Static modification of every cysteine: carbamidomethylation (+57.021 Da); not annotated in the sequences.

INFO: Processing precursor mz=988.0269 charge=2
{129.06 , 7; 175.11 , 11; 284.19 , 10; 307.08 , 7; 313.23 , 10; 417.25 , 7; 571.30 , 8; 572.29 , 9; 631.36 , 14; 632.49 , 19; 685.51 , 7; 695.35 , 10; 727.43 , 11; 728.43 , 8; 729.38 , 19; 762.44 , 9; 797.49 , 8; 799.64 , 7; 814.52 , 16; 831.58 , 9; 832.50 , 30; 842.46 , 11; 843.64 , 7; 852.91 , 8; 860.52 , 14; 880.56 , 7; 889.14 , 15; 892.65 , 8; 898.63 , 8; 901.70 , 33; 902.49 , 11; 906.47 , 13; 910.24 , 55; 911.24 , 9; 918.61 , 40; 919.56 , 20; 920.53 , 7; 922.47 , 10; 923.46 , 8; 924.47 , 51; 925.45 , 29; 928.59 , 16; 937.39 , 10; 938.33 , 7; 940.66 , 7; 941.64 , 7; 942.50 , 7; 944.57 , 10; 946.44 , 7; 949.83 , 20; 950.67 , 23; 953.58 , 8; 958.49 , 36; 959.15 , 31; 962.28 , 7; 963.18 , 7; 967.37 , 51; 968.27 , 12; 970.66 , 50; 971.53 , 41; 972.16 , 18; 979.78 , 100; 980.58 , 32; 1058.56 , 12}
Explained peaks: 175.11 [y1 +R], 910.24 [y17^2], 571.30 [b6], 727.43 [b7 +R], 129.06 [a1], 852.91 [y15^2 or b16^2]
Peptide call: RGGGNERPQNNRPAAKPR (0.90)
Mods: none
Molecular formula: C79H135N35O25
Share of listed intensity explained: 9%
Measured neutral mass: 1974.039 Da
Order not fixed by the main ion series: G2-E6, P8-P17

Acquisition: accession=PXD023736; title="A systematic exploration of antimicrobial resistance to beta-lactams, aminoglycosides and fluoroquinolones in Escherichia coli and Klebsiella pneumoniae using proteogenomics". Species: Escherichia coli. Overnight Mueller-Hinton II broth cultures pelleted; lysis in deoxycholate buffer with heat and sonication, reduction, alkylation, acetone precipitation, trypsin digestion; nano-LC C18 90-min gradient, Orbitrap Fusion Lumos DDA, HCD with ion trap MS/MS. Conditions of this sample: material: cell pellet; medium: Mueller-Hinton II broth; time: overnight culture. enzyme=trypsin. Fragment spectra were generated by HCD and measured on Orbitrap Fusion Lumos. Fragment tolerance: 0.5 m/z.